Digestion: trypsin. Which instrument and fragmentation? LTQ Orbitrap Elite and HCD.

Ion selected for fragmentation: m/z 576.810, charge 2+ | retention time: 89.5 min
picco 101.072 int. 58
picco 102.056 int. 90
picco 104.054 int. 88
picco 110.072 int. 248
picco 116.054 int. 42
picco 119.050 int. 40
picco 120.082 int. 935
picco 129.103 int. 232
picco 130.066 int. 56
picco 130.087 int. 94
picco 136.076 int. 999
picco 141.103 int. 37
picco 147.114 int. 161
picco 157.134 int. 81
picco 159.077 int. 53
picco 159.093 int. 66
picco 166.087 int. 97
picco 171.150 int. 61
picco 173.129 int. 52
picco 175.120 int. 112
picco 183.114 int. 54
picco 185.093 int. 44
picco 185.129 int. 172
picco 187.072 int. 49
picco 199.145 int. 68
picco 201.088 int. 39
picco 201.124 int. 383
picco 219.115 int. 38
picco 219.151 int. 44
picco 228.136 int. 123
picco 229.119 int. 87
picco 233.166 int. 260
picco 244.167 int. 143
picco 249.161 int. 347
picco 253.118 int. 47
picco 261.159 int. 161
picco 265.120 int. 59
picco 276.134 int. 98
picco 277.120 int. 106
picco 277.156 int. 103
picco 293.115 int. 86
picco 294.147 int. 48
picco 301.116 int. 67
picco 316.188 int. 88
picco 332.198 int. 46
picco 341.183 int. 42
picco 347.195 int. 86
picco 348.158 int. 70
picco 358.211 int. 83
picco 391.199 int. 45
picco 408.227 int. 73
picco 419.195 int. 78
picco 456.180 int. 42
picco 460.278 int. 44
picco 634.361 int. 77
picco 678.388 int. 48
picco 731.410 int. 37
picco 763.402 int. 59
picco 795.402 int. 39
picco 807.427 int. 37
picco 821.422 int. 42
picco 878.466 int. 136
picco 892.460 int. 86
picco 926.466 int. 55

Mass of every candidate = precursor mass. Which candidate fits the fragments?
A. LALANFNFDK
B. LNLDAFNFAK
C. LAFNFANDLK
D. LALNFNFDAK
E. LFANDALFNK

Candidate E. Totals of matched b and y ions: 2 for A, 2 for B, 4 for C, 2 for D and 6 for E.

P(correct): 0.99
Matched peaks: 120.082: imm. F, 233.166: a2, 129.103: y1-H2O, 147.114: y1, 261.159: b2, 130.087: y1-NH3, 892.460: b8, 408.227: y3, 301.116: internal AND, 332.198: b3, 391.199: y3-NH3, 821.422: y7